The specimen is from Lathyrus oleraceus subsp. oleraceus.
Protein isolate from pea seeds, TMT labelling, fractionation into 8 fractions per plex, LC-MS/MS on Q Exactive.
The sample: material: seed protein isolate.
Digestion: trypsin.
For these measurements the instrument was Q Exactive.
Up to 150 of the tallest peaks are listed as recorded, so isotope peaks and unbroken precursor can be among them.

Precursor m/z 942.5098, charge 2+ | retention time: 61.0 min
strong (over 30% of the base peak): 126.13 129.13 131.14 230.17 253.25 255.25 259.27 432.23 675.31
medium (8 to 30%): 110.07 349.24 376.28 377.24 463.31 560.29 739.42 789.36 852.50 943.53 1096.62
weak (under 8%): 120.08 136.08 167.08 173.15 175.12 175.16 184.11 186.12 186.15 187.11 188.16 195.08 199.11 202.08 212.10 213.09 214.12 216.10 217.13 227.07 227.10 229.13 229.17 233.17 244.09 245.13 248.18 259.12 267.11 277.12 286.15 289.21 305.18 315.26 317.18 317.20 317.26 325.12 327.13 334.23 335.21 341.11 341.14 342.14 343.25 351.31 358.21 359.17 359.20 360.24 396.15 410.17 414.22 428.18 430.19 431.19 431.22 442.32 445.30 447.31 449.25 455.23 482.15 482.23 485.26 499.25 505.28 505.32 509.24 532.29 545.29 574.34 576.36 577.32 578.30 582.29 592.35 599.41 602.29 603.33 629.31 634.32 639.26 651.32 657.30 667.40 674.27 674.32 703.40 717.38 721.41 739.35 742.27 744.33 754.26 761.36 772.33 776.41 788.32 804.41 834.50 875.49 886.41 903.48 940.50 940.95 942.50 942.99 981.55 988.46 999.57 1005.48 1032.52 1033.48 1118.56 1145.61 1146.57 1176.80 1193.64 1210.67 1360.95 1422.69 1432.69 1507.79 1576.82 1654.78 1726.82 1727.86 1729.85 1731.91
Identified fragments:
376.28,y1 +K[+229.1629]
505.32,y2 +E
576.36,y3 +A
739.42,y4 +Y
852.50,y5 +L
981.55,y6 +E
1507.79,y11
377.24,b1 +[+229.1629]-F
603.33,b3 +PE
717.38,b4 +N
804.41,b5 +S
903.48,b6 +V
1032.52,b7 +E
1145.61,b8 +L
721.41,y4-H2O
834.50,y5-H2O
349.24,a1
776.41,a5
875.49,a6
120.08,immonium F
136.08,immonium Y
230.17,intact tag
126.13,reporter
129.13,reporter
131.14,reporter
Hits:
1. [+229.1629]-FPENSVELYAEK[+229.1629], very high, 99%
Mods: a TMT 6/10/11-plex tag on the N-terminus and a TMT 6/10/11-plex tag on K12 | Theoretical neutral mass: 1883.0082 Da | Error: -1.7 ppm | Explained intensity: 37% | Observed mass: 1883.005 Da | Order not fixed by the main ion series: P2-E3
Probable second peptide in the scan: [+229.1629]-SDQDNPFIFESK[+229.1629]/2 at m/z 942.99, with b2 432.23, y2 463.31, b3 560.29, y3 592.35, b4 675.31, b5 789.36, b6 886.41, y6 999.57, b7 1033.48, y7 1096.62, y8 1210.67